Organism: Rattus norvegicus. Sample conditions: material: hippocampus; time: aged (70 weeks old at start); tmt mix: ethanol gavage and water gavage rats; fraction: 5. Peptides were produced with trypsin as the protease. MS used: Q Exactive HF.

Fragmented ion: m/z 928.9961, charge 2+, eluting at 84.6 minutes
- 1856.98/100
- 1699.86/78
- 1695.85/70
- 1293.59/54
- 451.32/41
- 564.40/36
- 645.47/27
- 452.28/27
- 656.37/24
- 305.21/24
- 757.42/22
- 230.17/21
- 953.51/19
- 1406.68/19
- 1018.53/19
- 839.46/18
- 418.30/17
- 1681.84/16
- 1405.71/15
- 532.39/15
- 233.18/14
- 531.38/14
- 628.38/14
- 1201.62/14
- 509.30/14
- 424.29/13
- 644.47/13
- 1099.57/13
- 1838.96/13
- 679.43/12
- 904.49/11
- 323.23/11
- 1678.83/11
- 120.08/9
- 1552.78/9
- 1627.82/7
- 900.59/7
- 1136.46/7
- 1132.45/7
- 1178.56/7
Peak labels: 451.32 [y1] | 564.40 [y2] | 679.43 [y3] | 839.46 [y4] | 953.51 [y5] | 1201.62 [y7] | 1405.71 [y9] | 452.28 [b1] | 509.30 [b2] | 656.37 [b3] | 757.42 [b4] | 904.49 [b5] | 1018.53 [b6] | 1178.56 [b7] | 1293.59 [b8] | 1406.68 [b9] | 424.29 [a1] | 628.38 [a3] | 1856.98 [parent] | 120.08 [Imm-F] | 305.21 [intact tag]
Peptide call: (tmtpro)-FGFTFNC(cam)DIK(tmtpro)
Conf.: 0.99
Modified residues: a TMTpro tag on the N-terminus, carbamidomethylation on C7 and a TMTpro tag on K10
Theoretical neutral mass: 1855.9788 Da
Explained intensity: 58%
Bonds covered: 9 of 9
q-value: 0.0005
Protein match: RNA 3'-terminal phosphate cyclase (Rtca, A0A8I6AF49)
Position in protein: 147-156
Protein's organism: Rattus norvegicus
Observed mass: 1855.978 Da